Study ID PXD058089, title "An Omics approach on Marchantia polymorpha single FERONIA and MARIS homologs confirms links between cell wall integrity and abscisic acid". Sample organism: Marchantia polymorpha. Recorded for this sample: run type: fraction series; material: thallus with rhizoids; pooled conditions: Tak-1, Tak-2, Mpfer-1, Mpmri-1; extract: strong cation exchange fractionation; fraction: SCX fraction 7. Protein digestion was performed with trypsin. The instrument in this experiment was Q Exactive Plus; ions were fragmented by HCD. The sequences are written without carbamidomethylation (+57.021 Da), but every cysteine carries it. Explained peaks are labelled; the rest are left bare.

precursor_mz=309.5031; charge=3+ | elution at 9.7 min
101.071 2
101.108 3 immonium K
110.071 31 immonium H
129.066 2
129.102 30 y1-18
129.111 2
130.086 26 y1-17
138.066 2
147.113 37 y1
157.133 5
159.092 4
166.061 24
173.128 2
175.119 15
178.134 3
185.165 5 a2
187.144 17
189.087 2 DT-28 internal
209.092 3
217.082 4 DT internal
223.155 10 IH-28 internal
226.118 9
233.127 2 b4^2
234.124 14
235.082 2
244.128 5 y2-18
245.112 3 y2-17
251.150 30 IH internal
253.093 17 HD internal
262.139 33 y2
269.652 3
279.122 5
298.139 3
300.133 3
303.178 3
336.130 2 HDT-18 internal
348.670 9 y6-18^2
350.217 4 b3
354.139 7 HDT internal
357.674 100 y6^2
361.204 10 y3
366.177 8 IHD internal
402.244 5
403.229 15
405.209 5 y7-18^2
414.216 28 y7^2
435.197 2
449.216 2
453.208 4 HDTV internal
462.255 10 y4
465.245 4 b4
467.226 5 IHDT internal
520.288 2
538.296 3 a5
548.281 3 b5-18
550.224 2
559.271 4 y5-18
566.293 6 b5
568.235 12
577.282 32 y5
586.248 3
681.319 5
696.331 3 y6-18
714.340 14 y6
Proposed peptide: VIHDTVDK
Confidence in the match: 99%
Modifications: none; Formula: C40H67N11O14; Calculated mass: 925.4869 Da; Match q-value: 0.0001; Neutral mass: 925.487 Da